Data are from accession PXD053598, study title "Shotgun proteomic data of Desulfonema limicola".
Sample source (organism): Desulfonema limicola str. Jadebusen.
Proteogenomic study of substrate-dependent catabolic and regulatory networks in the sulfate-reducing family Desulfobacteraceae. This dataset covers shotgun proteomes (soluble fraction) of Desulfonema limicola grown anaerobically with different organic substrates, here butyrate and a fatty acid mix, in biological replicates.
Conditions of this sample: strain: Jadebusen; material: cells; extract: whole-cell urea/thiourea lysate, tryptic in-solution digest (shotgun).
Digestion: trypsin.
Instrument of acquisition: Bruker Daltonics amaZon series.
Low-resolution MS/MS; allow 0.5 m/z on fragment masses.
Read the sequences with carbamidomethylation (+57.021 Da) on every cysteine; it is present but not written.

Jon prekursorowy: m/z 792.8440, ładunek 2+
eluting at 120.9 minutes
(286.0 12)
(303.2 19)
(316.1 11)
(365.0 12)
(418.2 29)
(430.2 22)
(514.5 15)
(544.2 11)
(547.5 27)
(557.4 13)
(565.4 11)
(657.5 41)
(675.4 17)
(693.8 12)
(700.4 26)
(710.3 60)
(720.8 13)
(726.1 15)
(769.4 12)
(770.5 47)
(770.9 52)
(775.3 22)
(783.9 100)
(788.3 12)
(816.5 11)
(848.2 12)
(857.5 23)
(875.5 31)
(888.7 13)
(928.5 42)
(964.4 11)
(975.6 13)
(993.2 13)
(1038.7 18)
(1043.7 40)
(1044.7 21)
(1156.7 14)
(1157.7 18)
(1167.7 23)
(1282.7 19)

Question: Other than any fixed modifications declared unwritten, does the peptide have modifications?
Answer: Negative.

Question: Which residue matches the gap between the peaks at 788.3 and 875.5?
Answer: A residue mass of 87.0, that of serine (S), matches the observed gap of 87.2.

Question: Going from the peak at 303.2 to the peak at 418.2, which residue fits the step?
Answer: That is a gap of 115.0, so it matches aspartate (D) (residue mass 115.0).

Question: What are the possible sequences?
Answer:
- LSDLLDMSYEDAGR (confidence 99%)

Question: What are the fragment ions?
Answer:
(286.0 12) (unassigned)
(303.2 19) (y3)
(316.1 11) (b3)
(365.0 12) (unassigned)
(418.2 29) (y4)
(430.2 22) (unassigned)
(514.5 15) (a5)
(544.2 11) (unassigned)
(547.5 27) (y5)
(557.4 13) (unassigned)
(565.4 11) (unassigned)
(657.5 41) (b6)
(675.4 17) (unassigned)
(693.8 12) (unassigned)
(700.4 26) (unassigned)
(710.3 60) (y6)
(720.8 13) (unassigned)
(726.1 15) (unassigned)
(769.4 12) (unassigned)
(770.5 47) (b7-H2O)
(770.9 52) (unassigned)
(775.3 22) (unassigned)
(783.9 100) (precursor-H2O++)
(788.3 12) (b7)
(816.5 11) (unassigned)
(848.2 12) (unassigned)
(857.5 23) (b8-H2O)
(875.5 31) (b8)
(888.7 13) (unassigned)
(928.5 42) (y8)
(964.4 11) (unassigned)
(975.6 13) (unassigned)
(993.2 13) (unassigned)
(1038.7 18) (b9)
(1043.7 40) (y9)
(1044.7 21) (y9 iso1)
(1156.7 14) (y10)
(1157.7 18) (unassigned)
(1167.7 23) (b10)
(1282.7 19) (b11)

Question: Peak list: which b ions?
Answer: b3, b6, b7, b8, b9, b10 and b11.

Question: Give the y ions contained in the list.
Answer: y3, y4, y5, y6, y8, y9 and y10.

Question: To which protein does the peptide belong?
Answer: UPF0251 protein dnl_45030 (dnl_45030, A0A975GI45), residues 44 to 57.

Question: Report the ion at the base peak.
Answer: The peak at m/z 783.9 is assigned to precursor-H2O++, which represents the whole peptide after loss of water.